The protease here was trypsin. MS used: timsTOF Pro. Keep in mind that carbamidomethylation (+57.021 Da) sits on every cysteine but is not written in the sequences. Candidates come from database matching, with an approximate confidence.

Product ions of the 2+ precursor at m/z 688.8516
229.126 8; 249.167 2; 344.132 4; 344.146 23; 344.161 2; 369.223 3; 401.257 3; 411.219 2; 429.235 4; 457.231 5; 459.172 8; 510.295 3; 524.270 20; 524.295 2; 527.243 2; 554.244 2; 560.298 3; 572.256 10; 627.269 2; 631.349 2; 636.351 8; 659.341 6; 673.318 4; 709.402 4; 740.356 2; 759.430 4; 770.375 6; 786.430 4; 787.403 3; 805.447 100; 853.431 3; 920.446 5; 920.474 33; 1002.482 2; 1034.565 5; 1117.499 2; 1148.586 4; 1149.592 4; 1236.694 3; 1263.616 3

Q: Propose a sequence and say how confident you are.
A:
1. IDDLDPAIFETK (99%)

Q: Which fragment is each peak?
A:
524.270,y(4)
805.447,y(7)
920.474,y(8)
1148.586,y(10)
1263.616,y(11)
344.146,b(3)
457.231,b(4)
572.256,b(5)
853.431,b(8)
554.244,b(5)-H2O
429.235,a(4)
459.172,internal DDLD
659.341,internal PAIFET
1149.592,y(10) 13C

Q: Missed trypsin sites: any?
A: Zero.